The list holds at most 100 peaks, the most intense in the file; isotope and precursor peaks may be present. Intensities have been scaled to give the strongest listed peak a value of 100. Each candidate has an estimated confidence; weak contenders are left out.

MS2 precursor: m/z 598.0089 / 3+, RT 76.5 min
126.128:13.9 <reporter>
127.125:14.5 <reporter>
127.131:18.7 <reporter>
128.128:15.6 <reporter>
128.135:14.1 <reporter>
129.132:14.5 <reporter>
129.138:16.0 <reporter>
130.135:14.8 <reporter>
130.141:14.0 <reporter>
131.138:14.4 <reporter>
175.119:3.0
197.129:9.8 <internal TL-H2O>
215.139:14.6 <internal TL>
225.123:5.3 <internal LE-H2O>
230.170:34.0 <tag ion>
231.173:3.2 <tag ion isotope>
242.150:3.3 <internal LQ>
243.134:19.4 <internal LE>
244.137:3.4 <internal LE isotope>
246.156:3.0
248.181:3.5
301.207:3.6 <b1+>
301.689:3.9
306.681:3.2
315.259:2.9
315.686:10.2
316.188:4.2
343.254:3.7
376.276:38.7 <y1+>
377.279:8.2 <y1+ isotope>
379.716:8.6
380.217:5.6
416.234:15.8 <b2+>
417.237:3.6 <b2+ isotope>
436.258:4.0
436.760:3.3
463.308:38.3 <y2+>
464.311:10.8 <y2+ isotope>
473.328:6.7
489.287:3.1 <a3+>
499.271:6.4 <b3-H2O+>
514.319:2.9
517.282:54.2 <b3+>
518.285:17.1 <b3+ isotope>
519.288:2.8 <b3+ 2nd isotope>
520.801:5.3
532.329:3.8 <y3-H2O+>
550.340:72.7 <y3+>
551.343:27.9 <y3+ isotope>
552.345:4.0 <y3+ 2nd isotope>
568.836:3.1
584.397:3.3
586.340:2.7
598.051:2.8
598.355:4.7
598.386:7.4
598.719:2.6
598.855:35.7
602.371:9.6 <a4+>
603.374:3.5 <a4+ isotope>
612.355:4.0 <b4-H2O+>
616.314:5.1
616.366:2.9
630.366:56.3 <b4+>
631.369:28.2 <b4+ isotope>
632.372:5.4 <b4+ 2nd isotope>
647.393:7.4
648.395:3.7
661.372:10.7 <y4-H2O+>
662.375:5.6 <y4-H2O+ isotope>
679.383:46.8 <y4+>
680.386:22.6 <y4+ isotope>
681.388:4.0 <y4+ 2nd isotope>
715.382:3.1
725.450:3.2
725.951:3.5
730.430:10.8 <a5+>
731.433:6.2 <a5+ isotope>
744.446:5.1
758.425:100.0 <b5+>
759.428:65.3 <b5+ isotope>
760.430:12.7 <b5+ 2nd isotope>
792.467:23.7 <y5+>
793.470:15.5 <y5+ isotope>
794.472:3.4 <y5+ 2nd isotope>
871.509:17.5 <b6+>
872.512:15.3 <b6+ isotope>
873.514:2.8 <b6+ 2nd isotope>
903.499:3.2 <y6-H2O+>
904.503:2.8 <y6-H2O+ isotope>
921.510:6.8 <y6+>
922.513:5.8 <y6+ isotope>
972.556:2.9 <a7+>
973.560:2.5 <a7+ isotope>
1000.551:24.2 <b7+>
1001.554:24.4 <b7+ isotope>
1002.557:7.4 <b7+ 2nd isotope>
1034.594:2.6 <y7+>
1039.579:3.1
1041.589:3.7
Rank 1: [+229.1629]-ADTLQLELESSK[+229.1629] [secure]
Modified residues: a TMT 6/10/11-plex tag on the N-terminus and a TMT 6/10/11-plex tag on K12
Elemental formula: C72[13C]8H136N16[15N]2O27
Monoisotopic mass: 1791.0031 Da
Precursor mass error: +1.0 ppm
Source protein: Dynactin subunit 1 (DCTN1-p150, P13496)
Residues: 330-341
Organism: Drosophila melanogaster
Precursor neutral mass: 1791.005 Da
Residues whose order the peaks leave open: none

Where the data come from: The sample is from Drosophila melanogaster. Experimental condition: run type: fraction series; strain: w1118; material: thorax (skeletal muscle), male; mixed conditions: age 1 week and 8 weeks; fraction: 12. The proteins underwent trypsin digestion. The mass spectrometer used was Orbitrap Fusion, with HCD as the fragmentation method.